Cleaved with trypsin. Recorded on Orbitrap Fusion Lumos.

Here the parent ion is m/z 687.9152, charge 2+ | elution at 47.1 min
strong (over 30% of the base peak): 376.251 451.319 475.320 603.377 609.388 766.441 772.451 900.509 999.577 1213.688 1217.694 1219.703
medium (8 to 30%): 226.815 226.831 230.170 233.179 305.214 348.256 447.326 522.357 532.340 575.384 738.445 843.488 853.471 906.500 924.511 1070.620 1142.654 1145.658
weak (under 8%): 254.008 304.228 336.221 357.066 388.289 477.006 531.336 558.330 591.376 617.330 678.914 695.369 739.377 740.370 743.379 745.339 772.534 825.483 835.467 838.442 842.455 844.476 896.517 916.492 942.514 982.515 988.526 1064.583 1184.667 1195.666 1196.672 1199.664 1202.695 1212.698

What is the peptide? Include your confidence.
(+304.21)-AVGAYSAK(+304.21)
Confidence: 0.99

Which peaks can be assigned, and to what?
305.214 is tag ion | 348.256 is a(1) | 376.251 is b(1) | 447.326 is a(2) | 451.319 is y(1) | 475.320 is b(2) | 522.357 is y(2) | 532.340 is b(3) | 575.384 is a(4) | 591.376 is y(3)-H2O | 603.377 is b(4) | 609.388 is y(3) | 678.914 is precursor-H2O++ | 738.445 is a(5) | 766.441 is b(5) | 772.451 is y(4) | 825.483 is y(5)-H2O | 835.467 is b(6)-H2O | 843.488 is y(5) | 853.471 is b(6) | 896.517 is a(7) | 900.509 is y(6) | 906.500 is b(7)-H2O | 924.511 is b(7) | 999.577 is y(7)

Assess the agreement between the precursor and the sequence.
The error is -0.4 ppm, given a calculated m/z of 687.9155.

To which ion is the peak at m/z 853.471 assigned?
At m/z 853.471 the ion is b(6), which denotes the first 6 residues (AVGAYS), charge 1+.

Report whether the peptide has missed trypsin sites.
None.